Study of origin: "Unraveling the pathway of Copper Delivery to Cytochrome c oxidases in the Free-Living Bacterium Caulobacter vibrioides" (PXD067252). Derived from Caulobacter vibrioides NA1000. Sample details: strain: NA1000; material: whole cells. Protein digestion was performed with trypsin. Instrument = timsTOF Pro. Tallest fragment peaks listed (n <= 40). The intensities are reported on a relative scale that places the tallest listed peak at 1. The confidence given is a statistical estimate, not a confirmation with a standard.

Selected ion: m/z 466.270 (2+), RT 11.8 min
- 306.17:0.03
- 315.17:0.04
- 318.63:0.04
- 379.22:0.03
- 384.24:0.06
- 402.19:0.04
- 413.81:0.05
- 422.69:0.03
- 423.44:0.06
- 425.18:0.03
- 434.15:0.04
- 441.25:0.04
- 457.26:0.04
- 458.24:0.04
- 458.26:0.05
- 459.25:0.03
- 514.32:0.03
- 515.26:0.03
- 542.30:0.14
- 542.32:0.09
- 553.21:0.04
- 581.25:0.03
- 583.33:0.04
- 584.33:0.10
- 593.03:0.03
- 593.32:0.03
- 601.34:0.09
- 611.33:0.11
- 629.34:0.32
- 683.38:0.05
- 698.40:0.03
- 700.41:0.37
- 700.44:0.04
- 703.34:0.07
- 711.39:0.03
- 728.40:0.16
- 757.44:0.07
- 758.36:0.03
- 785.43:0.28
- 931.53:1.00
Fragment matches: 384.24: b4, 542.30: b6, 629.34: b7, 315.17: b7^2, 728.40: b8, 785.43: b9, 700.41: y8-H2O, 379.22: y9-H2O^2, 611.33: b7-H2O, 306.17: b7-H2O^2, 711.39: b8-NH3, 757.44: a9, 457.26: precursor-H2O^2, 931.53: precursor
Top candidate: RGAVTGSVGK, probability 98%
Chemical formula: C38H70N14O13
Calculated monoisotopic mass: 930.5247 Da
Intensity explained: 70%
Protein match: UDP-N-acetylmuramoyl-tripeptide--D-alanyl-D-alanine ligase (murF, A0A0H3C9K8)
Position in protein: 101-110
Organism: Caulobacter vibrioides
Measured neutral mass: 930.525 Da